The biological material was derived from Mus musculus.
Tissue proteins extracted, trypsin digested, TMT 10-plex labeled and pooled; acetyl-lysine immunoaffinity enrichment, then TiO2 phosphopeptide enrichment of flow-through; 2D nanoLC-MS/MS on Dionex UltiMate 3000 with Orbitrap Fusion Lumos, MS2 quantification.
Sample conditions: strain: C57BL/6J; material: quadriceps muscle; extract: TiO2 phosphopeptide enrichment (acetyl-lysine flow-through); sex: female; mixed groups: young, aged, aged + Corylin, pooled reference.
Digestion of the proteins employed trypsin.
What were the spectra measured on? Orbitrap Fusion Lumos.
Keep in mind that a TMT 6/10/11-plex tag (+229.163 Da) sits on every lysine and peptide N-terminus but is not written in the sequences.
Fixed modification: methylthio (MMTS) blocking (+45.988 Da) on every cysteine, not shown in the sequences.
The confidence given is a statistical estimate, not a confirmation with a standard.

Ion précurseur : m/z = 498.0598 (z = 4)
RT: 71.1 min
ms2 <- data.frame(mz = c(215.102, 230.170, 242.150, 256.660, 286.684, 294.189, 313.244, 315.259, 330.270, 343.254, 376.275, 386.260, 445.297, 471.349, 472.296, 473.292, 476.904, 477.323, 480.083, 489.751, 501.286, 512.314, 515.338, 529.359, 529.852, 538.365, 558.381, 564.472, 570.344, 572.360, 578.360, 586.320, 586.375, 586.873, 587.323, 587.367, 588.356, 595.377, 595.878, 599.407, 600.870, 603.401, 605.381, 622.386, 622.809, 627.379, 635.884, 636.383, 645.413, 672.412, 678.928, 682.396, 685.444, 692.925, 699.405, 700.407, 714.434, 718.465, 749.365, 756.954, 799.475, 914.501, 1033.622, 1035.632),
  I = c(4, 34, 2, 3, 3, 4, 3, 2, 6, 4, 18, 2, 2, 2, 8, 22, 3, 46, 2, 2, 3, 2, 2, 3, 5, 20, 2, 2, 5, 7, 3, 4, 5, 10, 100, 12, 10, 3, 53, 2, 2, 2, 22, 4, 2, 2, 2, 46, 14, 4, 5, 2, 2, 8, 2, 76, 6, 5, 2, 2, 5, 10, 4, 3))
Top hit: LQ[+0.9840]DLVDKLQTK (prob. 0.99)
PTMs: deamidation on Q2
Theoretical neutral mass: 1988.2126 Da
Mass error: -1.3 ppm
Explained intensity: 88%
Cleavages seen: 10 of 10
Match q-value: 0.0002
Protein: Myosin-4 (Myh4, Q5SX39)
Position in protein: 1868-1878
Neutral mass: 1988.210 Da
Order taken from the database: none
Peak assignments:
y1	376.275
y2	477.323
y3	605.381
y4	718.465
y5 2+	538.365
y6 2+	595.878
y7 2+	645.413
b1	343.254
b2	472.296
b3	587.323
b4	700.407
b5	799.475
b6	914.501
b7 2+	636.383
b8 2+	692.925
b9 2+	756.954
y3-H2O	587.367
y3-NH3	588.356
y3-H2O 2+	294.189
y5-H2O 2+	529.359
y5-NH3 2+	529.852
y6-H2O 2+	586.873
b4-H2O	682.396
b7-H2O 2+	627.379
a1	315.259
a4	672.412
int(VD)	215.102
int(LQ)	242.150
int(DK-CO)	445.297
int(KL)	471.349
int(DK)	473.292
int(VDK)	572.360
int(DKL)	586.375
int(KLQ)	599.407
int(LVDK)	685.444
int(DKLQ)	714.434
tag ion	230.170